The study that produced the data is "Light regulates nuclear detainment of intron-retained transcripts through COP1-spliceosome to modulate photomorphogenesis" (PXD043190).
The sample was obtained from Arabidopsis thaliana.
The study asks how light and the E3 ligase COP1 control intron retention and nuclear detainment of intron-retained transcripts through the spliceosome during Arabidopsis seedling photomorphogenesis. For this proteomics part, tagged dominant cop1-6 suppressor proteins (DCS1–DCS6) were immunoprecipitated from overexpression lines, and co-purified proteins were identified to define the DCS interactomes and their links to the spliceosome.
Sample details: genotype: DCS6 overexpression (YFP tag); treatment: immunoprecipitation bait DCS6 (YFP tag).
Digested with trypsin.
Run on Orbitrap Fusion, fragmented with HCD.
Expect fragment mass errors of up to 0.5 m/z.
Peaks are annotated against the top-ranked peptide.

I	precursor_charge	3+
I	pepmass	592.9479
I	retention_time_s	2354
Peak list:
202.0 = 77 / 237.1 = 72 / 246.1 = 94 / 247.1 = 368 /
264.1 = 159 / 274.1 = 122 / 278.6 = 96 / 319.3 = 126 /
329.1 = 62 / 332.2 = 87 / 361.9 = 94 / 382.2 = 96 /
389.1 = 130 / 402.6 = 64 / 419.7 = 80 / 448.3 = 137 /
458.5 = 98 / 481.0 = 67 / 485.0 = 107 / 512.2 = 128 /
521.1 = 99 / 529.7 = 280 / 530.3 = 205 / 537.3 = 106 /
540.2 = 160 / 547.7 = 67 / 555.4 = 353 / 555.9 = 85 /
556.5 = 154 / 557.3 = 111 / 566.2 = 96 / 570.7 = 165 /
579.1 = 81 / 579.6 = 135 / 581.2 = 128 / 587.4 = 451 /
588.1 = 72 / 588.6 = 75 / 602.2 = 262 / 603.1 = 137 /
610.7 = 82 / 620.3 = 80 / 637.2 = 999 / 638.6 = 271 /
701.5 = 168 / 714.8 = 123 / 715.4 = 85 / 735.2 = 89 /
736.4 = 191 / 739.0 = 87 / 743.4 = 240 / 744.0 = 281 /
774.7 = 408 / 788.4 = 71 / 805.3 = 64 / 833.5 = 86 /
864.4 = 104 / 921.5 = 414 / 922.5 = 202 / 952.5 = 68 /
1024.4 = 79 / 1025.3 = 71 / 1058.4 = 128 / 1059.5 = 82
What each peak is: 540.2: y4 | 637.2: y5 | 319.3: y5++ | 736.4: y6 | 864.4: y7 | 921.5: y8 | 1058.4: y9 | 529.7: y9++ | 579.6: y10++ | 714.8: y13++ | 743.4: y14++ | 274.1: b2-H2O | 332.2: b3-NH3 | 389.1: b4-NH3 | 602.2: b6-H2O | 419.7: b8-H2O++ | 448.3: b9-H2O++ | 1024.4: b10-NH3 | 264.1: a2 | 587.4: precursor-H2O+++ | 603.1: b6-H2O M+1 | 922.5: y8 M+1 | 1059.5: y9 M+1
Hits:
* QYGGVDVHGQVPSYDR, very strong, 99%
PTMs: none | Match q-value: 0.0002 | Protein match: YTH domain-containing protein ECT2 (ECT2, Q9LJE5) | Species: Arabidopsis thaliana | Neutral mass: 1775.822 Da | Specificity: one end was not made by the enzyme